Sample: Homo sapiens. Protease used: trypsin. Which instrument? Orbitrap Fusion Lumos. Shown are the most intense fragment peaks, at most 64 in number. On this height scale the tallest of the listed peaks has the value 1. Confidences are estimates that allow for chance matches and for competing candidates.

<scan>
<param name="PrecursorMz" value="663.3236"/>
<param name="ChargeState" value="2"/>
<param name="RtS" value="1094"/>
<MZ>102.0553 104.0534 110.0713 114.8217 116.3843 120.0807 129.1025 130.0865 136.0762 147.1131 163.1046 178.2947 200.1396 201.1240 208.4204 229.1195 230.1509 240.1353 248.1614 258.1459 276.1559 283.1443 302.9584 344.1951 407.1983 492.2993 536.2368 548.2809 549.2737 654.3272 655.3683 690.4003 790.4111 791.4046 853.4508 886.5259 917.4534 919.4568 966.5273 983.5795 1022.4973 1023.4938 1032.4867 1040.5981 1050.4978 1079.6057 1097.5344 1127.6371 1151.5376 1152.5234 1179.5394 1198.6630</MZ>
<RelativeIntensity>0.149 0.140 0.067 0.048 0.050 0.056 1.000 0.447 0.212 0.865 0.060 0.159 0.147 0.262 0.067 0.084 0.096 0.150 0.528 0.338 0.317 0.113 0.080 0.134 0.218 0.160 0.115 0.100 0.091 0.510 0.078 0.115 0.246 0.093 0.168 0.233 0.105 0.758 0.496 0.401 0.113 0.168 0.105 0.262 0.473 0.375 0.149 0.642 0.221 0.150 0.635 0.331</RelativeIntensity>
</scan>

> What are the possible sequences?
EVYRLEEMEK (99%)

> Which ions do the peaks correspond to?
y1 (147.1131) | y2 (276.1559) | y3 (407.1983) | y4 (536.2368) | y8 (1097.5344) | y8++ (549.2737) | b2 (229.1195) | b4 (548.2809) | b6 (790.4111) | b7 (919.4568) | b8 (1050.4978) | b9 (1179.5394) | y1-H2O (129.1025) | y1-NH3 (130.0865) | y2-H2O (258.1459) | y7-NH3 (917.4534) | b8-H2O (1032.4867) | a1 (102.0553) | a2 (201.1240) | a8 (1022.4973) | a9 (1151.5376) | prec-H2O++ (654.3272) | imm. M (104.0534) | imm. Y (136.0762)

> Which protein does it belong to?
Cap-specific mRNA (nucleoside-2'-O-)-methyltransferase 1 (CMTR1, Q8N1G2), residues 705 to 714.

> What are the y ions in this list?
y1, y2, y3, y4 and y8.